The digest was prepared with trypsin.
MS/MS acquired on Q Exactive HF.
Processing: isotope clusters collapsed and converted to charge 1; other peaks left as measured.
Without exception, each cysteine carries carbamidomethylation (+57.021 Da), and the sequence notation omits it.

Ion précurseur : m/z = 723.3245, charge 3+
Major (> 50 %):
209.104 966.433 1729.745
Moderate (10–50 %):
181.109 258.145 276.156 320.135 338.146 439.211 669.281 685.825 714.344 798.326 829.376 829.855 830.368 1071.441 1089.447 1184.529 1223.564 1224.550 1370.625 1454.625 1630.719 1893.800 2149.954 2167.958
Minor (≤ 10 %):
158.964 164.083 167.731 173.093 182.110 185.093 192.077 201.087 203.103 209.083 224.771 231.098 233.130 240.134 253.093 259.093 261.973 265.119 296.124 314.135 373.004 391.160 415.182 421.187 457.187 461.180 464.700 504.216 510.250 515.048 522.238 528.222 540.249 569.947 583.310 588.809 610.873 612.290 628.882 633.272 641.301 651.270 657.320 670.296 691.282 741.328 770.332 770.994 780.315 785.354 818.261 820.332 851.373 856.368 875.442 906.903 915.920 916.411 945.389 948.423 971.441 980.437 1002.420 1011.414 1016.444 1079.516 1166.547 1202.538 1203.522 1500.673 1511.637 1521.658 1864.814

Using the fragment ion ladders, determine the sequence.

The precursor's neutral mass is 2166.952 Da, given m/z 723.3245 and charge 3+.

We read the y series from the C-terminus, starting from water plus a proton (19.018):
y2 276.156: +257.138 = a mass that would fit E + K, or R + T
y3 439.211: +163.055 = Y
y4 510.250: +71.039 = A
y5 657.320: +147.070 = F
y6 714.344: +57.024 = G
y7 829.376: +115.032 = D
y8 966.433: +137.057 = H
y9 1079.516: +113.083 = L/I
y10 1166.547: +87.031 = S
y11 1223.564: +57.017 = G
y12 1370.625: +147.061 = F
Spacing between the final y ion and MH+: 797.33 = unidentified residues

b ions, from the N-terminus, starting at a proton (1.007):
b2 209.104: +208.097 = a mass that would fit A + H
b3 338.146: +129.042 = E
b5 540.249: +202.103 = tentatively T + T
b6 669.281: +129.032 = E
b7 798.326: +129.045 = E
b8 945.389: +147.063 = F
b9 1002.420: +57.031 = G
b10 1089.447: +87.027 = S
b11 1202.538: +113.091 = L/I
b13 1454.625: +252.087 = a mass that would fit D + H
b14 1511.637: +57.012 = G
b16 1729.745: +218.108 = a mass that would fit A + F
Beyond the last b ion, up to the whole peptide (MH+, less water): 420.20 = unidentified residues

Sequence with mass gaps: [gap 208.097]E[gap 202.103]EEFGSLHDGFAY[gap 257.138]. Any L could be I.

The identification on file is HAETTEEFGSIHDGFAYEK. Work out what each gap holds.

208.097: HA, 208.096 by calculation
202.103: TT, 202.095 by calculation
257.138: EK, 257.138 by calculation
Whole peptide: calculated 2166.949 Da, measured 2166.952.

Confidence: 99%
Peak assignments:
m/z 276.156: y2
m/z 439.211: y3
m/z 510.250: y4
m/z 657.320: y5
m/z 714.344: y6
m/z 829.376: y7
m/z 415.182: y7^2
m/z 966.433: y8
m/z 1079.516: y9
m/z 1166.547: y10
m/z 1223.564: y11
m/z 612.290: y11^2
m/z 1370.625: y12
m/z 685.825: y12^2
m/z 915.920: y16^2
m/z 980.437: y17^2
m/z 209.104: b2
m/z 338.146: b3
m/z 540.249: b5
m/z 669.281: b6
m/z 798.326: b7
m/z 945.389: b8
m/z 1002.420: b9
m/z 1089.447: b10
m/z 1202.538: b11
m/z 670.296: b12^2
m/z 1454.625: b13
m/z 1511.637: b14
m/z 829.855: b15^2
m/z 1729.745: b16
m/z 1011.414: b18^2
m/z 258.145: y2-H2O
m/z 948.423: y8-H2O
m/z 741.328: y13-H2O^2
m/z 906.903: y16-H2O^2
m/z 971.441: y17-H2O^2
m/z 320.135: b3-H2O
m/z 421.187: b4-H2O
m/z 522.238: b5-H2O
m/z 651.270: b6-H2O
m/z 780.315: b7-H2O
m/z 1071.441: b10-H2O
m/z 1184.529: b11-H2O
m/z 856.368: b16-H2O^2
m/z 181.109: a2
m/z 770.332: a7
m/z 2167.958: parent
m/z 173.093: internal-AE-CO
m/z 185.093: internal-TT-H2O
m/z 201.087: internal-AE
m/z 203.103: internal-TT
m/z 231.098: internal-ET
m/z 253.093: internal-HD
m/z 259.093: internal-EE
m/z 391.160: internal-DGFA